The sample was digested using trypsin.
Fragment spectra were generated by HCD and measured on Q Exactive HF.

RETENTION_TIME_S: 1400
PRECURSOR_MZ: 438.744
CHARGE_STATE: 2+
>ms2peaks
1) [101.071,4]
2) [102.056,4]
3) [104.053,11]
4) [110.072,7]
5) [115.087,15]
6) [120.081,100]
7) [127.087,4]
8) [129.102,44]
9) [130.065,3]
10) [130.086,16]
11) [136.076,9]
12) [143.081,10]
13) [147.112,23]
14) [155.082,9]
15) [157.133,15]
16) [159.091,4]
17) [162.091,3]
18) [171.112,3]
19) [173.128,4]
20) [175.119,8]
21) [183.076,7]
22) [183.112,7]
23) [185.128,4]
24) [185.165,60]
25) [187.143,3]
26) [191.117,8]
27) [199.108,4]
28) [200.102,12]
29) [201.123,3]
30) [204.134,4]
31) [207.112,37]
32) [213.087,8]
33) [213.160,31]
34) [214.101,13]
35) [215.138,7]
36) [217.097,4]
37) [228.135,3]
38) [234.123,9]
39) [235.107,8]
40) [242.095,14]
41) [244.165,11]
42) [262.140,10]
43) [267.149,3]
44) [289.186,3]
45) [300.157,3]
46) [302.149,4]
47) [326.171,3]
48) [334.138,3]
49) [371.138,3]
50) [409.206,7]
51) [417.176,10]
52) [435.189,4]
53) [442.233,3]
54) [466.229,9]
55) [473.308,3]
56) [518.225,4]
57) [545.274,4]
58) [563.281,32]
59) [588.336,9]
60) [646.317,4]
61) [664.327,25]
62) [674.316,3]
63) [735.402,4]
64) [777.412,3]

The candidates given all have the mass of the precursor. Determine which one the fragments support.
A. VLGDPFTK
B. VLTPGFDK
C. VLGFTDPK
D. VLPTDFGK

The peptide is VLTPGFDK (B). Matches (b and y ions) = 4 for A, 8 for B, 5 for C and 6 for D.

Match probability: 0.99
Matched peaks: [(120.081, "imm. F"), (127.087, "internal PG-CO"), (129.102, "y1-H2O"), (130.086, "y1-NH3"), (147.112, "y1"), (155.082, "internal PG"), (171.112, "internal TP-CO"), (185.165, "a2"), (187.143, "internal LT-CO"), (199.108, "internal TP"), (213.160, "b2"), (215.138, "internal LT"), (262.140, "y2"), (302.149, "internal PGF"), (409.206, "y3"), (417.176, "internal PGFD"), (466.229, "y4"), (545.274, "y5-H2O"), (563.281, "y5"), (646.317, "y6-H2O"), (664.327, "y6"), (777.412, "y7")]